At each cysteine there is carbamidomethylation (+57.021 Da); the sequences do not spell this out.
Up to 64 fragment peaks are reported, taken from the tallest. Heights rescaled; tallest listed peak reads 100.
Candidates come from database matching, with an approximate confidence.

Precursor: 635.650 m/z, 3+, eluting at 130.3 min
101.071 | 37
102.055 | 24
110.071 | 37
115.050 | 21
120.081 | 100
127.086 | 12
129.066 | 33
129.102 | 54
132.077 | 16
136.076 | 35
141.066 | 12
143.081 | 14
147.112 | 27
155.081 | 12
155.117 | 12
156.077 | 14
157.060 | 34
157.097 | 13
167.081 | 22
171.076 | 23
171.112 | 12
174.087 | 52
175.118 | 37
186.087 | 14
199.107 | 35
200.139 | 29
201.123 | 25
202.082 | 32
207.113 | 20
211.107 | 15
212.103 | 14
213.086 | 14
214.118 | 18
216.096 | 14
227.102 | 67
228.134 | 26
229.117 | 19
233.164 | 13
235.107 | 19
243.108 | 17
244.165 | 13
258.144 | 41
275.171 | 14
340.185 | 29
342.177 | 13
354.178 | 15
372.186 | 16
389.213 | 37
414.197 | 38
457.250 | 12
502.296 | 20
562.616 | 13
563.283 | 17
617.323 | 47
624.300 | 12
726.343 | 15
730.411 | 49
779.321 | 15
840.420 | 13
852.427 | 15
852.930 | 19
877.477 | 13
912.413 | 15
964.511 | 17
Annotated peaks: Q immonium (101.071), E immonium (102.055), F immonium (120.081), y1-H2O+ (129.102), y1+ (147.112), a2+ (174.087), b2+ (202.082), y2-NH3+ (258.144), y2+ (275.171), internal PEI (340.185), y3-NH3+ (372.186), y3+ (389.213), y4+ (502.296), y5+ (617.323), b6-H2O+ (624.300), y6+ (730.411), y15++ (852.427), y15++ M+1 (852.930), y7+ (877.477), y8+ (964.511)
First choice: NSPEITNANSFLDINQK 99%
Formula: C81H129N23O30 | Matched intensity: 42% | Backbone bonds with an ion: 9 of 16 | Residues the ladder does not order: N1-S2, P3-N9

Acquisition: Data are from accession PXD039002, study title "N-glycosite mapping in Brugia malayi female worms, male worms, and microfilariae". Taxonomy: Brugia malayi. The peptides come from proteins digested with trypsin. Measured on Q Exactive.